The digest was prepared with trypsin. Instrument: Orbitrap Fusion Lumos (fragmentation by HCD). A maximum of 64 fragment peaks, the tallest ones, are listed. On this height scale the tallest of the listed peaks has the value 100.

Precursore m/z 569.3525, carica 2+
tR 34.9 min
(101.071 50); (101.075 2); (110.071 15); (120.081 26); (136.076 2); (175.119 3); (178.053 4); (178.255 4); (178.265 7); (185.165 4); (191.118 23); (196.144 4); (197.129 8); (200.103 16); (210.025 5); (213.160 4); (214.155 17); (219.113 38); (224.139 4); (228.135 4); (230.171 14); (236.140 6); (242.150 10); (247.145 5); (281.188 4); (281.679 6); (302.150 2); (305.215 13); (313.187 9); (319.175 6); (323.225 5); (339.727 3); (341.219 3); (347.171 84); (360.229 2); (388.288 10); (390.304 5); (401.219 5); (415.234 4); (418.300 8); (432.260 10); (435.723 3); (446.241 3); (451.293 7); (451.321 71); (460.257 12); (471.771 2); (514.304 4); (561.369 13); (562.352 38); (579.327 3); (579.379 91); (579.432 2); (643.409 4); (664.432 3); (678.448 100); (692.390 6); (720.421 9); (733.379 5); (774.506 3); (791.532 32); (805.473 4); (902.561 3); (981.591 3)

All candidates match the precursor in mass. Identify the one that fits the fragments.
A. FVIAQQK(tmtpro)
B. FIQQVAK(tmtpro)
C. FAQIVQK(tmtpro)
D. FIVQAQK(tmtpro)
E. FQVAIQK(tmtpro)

Answer: C

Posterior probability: 98%
Peak labels: 101.07 = imm. Q, 120.08 = imm. F, 185.17 = internal IV-28, 191.12 = a2, 200.10 = internal AQ, 213.16 = internal IV, 214.16 = internal QI-28, 219.11 = b2, 228.14 = internal VQ, 242.15 = internal QI, 305.22 = tag ion, 313.19 = internal AQI, 319.18 = a3, 341.22 = internal QIV, 347.17 = b3, 432.26 = a4, 451.32 = y1, 460.26 = b4, 561.37 = y2-18, 562.35 = y2-17, 579.38 = y2, 678.45 = y3, 774.51 = y4-17, 791.53 = y4, 902.56 = y5-17